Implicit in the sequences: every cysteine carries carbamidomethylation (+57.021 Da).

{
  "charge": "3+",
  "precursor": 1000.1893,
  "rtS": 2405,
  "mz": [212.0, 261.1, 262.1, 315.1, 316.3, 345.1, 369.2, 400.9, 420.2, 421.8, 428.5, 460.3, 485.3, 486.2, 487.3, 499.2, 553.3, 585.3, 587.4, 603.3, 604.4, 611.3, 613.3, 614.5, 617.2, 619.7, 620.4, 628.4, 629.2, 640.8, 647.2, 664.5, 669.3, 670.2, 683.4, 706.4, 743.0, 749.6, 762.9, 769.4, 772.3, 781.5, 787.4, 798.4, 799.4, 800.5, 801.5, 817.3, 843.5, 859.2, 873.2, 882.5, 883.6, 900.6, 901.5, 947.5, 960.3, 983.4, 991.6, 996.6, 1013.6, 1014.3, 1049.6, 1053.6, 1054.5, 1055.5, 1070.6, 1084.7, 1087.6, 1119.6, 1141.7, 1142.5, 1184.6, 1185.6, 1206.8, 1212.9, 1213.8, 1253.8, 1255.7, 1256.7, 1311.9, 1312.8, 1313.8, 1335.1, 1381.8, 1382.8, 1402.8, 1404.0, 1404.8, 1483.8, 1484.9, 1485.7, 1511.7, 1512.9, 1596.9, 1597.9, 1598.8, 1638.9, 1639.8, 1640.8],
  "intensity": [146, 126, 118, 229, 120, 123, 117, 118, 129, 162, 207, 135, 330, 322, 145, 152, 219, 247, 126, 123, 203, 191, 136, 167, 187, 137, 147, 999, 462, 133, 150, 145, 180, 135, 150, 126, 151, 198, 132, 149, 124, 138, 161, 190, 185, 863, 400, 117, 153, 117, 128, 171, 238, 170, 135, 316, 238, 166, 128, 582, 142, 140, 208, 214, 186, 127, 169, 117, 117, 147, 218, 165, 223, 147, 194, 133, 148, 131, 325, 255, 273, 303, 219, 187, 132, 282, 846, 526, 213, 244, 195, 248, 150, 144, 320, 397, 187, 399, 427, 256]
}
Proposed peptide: HIAANEYTLGNAVEIPVSATFPVALGDTK [0.98]
Modified residues: none; Calculated mass: 2997.5448 Da; Mass error: +0.4 ppm; Bond coverage: 13 of 28; Measured neutral mass: 2997.546 Da; Residues whose order the peaks leave open: H1-T8, V13-E14, P16-V17, A19-T20, P22-V23, A24-L25, G26-K29
Fragment annotation: 420.2 [y4], 604.4 [y6], 628.4 [b12(2+)], 781.5 [b7-H2O], 800.5 [y8], 801.5 [y8+i], 882.5 [b8-H2O], 900.6 [b8], 947.5 [y9], 1013.6 [b9], 1070.6 [b10], 1119.6 [y11], 1184.6 [b11], 1185.6 [b11+i], 1206.8 [y12], 1255.7 [b12], 1256.7 [b12+i], 1402.8 [y14], 1404.0 [y14+i], 1483.8 [b14], 1484.9 [b14+i], 1596.9 [b15], 1597.9 [b15+i]

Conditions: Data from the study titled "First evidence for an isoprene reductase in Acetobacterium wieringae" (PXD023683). An anaerobic enrichment culture dominated by Acetobacterium wieringae (with a minor Comamonas sp.) was grown on H2/bicarbonate with or without isoprene to find proteins involved in isoprene reduction to methylbutene. Label-free comparative metaproteomics of replicate cultures from both conditions was combined with metagenome-assembled genomes. Proteolytic enzyme: trypsin. Precursors were fragmented using HCD; instrument: Orbitrap Fusion Lumos. Expect fragment mass errors of up to 0.5 m/z.